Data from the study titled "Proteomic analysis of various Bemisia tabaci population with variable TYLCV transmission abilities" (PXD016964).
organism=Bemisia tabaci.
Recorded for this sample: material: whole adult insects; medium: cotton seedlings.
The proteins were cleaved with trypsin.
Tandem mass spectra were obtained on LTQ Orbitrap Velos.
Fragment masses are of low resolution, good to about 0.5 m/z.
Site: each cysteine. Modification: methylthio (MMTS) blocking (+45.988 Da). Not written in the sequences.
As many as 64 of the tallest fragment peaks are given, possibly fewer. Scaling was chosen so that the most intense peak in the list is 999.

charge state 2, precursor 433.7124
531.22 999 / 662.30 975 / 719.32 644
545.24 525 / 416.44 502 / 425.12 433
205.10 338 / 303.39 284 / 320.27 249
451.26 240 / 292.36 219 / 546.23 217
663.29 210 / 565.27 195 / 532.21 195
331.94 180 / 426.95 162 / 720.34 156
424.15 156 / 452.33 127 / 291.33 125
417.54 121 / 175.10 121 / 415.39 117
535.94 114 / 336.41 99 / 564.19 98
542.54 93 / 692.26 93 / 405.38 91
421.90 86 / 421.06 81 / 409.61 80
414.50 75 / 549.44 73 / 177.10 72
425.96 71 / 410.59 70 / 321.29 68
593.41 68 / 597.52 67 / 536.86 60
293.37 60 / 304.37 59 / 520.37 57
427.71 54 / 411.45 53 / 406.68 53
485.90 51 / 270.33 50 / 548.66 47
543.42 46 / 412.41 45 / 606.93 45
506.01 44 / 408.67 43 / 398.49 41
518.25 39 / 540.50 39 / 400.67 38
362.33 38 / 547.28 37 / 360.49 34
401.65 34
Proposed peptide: FGMDIQR, probability 99%
Mods: none
Elemental formula: C37H59N11O11S
Monoisotopic mass: 865.4116 Da
Error: -1.6 ppm
Matched intensity: 54%
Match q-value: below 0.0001
Protein's organism: Bemisia tabaci
Neutral mass: 865.410 Da
Order not fixed by the main ion series: none
Ions assigned:
531.22 999 y4 / 662.30 975 y5 / 719.32 644 y6
545.24 525 ? / 416.44 502 y3 / 425.12 433 p-H2O^2+
205.10 338 b2 / 303.39 284 ? / 320.27 249 ?
451.26 240 b4 / 292.36 219 ? / 546.23 217 ?
663.29 210 y5 isotope / 565.27 195 ? / 532.21 195 y4 isotope
331.94 180 y5^2+ / 426.95 162 ? / 720.34 156 y6 isotope
424.15 156 ? / 452.33 127 ? / 291.33 125 ?
417.54 121 y3 isotope / 175.10 121 y1 / 415.39 117 ?
535.94 114 ? / 336.41 99 ? / 564.19 98 b5
542.54 93 ? / 692.26 93 b6 / 405.38 91 ?
421.90 86 ? / 421.06 81 ? / 409.61 80 ?
414.50 75 ? / 549.44 73 ? / 177.10 72 a2
425.96 71 ? / 410.59 70 ? / 321.29 68 ?
593.41 68 ? / 597.52 67 ? / 536.86 60 ?
293.37 60 ? / 304.37 59 ? / 520.37 57 ?
427.71 54 ? / 411.45 53 ? / 406.68 53 ?
485.90 51 ? / 270.33 50 ? / 548.66 47 ?
543.42 46 ? / 412.41 45 ? / 606.93 45 ?
506.01 44 ? / 408.67 43 ? / 398.49 41 ?
518.25 39 ? / 540.50 39 ? / 400.67 38 ?
362.33 38 ? / 547.28 37 ? / 360.49 34 ?
401.65 34 ?